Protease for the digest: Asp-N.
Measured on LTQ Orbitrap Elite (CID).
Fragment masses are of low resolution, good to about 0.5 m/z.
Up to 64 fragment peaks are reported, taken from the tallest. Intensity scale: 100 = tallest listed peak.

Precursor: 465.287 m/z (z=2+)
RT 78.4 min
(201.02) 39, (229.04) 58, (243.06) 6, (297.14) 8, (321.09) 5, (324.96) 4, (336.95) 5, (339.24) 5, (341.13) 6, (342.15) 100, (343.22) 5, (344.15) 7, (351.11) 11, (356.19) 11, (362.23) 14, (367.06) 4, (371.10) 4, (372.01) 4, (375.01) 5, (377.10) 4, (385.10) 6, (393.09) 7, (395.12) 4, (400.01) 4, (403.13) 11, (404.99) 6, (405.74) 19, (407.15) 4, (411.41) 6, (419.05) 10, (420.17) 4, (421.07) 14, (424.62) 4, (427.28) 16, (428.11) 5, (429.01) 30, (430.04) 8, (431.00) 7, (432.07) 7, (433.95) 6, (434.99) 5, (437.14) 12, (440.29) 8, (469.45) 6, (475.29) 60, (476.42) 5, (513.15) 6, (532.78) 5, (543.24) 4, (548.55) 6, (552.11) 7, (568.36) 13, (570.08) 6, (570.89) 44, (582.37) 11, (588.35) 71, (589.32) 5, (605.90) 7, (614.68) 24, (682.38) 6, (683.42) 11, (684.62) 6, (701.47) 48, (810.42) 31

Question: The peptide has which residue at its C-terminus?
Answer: Threonine, T.

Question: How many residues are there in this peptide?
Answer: Peptide length = 8 residues.

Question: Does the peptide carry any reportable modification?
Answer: None to report.

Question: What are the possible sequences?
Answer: DLLIINKT (prob. 99%)

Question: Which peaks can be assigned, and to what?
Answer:
  201.02 a2
  229.04 b2
  342.15 b3
  344.15 y3-H2O
  351.11 y6++
  362.23 y3
  405.74 b7++
  427.28 a4
  475.29 y4
  476.42 y4 iso1
  568.36 b5
  588.35 y5
  589.32 y5 iso1
  682.38 b6
  683.42 y6-H2O
  701.47 y6
  810.42 b7

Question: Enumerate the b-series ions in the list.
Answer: b2, b3, b5, b6 and b7.

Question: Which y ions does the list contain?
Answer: y3, y4, y5 and y6.

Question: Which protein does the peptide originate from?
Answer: Uncharacterized urease accessory protein ureG-like (SPCPB16A4.05c, Q96WV0), residues 224 to 231.